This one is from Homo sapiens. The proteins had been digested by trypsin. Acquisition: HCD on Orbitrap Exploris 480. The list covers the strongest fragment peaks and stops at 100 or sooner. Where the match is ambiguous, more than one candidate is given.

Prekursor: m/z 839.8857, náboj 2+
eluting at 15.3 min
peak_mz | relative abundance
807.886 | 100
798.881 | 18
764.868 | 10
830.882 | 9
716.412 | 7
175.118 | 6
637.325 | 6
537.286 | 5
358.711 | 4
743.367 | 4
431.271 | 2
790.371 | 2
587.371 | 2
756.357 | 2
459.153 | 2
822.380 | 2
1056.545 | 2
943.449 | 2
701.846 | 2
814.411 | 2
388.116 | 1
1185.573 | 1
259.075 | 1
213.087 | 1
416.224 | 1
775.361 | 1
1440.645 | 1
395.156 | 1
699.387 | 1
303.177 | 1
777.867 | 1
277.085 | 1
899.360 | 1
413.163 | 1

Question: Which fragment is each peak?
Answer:
ion	m/z
y_1 +R	175.118
y_2 +Q	303.177
y_3 +K	431.271
y_4 +R	587.371
y_5 +E	716.412
y_6^2 +D	416.224
y_8^2 +LE	537.286
y_10^2 +AE	637.325
y_11^2 +E	701.846
y_12^2 +M[Oxidation]	775.361
b_2 +EM[Oxidation]	277.085
y_5-17	699.387
y_6-17	814.411
y_7-17	943.449
y_8-17	1056.545
y_9-17	1185.573
y_12-64^2	743.367
b_2-64	213.087
b_2-18	259.075
b_3-18	388.116
b_4-64	413.163
b_4-18	459.153
b_8-64	899.360
b_12-64	1440.645
precursor-64^2	807.886
precursor-18^2	830.882

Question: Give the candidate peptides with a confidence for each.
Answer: {"EM[Oxidation]EAELEDERKQR": 0.99}

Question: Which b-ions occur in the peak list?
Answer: b2.